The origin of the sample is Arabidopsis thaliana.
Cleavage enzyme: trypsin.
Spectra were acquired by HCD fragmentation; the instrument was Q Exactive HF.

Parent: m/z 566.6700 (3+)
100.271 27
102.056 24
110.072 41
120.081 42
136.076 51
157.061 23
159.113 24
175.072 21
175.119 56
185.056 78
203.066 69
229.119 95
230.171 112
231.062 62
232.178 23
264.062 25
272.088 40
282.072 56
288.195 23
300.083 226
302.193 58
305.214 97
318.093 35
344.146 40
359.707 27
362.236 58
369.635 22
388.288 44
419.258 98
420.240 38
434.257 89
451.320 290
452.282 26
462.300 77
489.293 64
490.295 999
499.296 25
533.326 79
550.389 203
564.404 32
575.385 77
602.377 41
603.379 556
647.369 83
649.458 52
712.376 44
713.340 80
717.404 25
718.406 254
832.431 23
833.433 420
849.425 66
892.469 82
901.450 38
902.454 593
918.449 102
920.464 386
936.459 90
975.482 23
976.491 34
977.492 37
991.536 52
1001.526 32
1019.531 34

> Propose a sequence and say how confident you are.
(+304.21)-EVNSDSLVVK(+304.21) (confidence 99%)

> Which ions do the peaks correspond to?
Imm-E (102.056); whole tag (305.214); b1 (434.257); y1 (451.320); b2 (533.326); y2 (550.389); b3 (647.369); y3 (649.458); b5 (849.425); b6-H2O (918.449); b6 (936.459)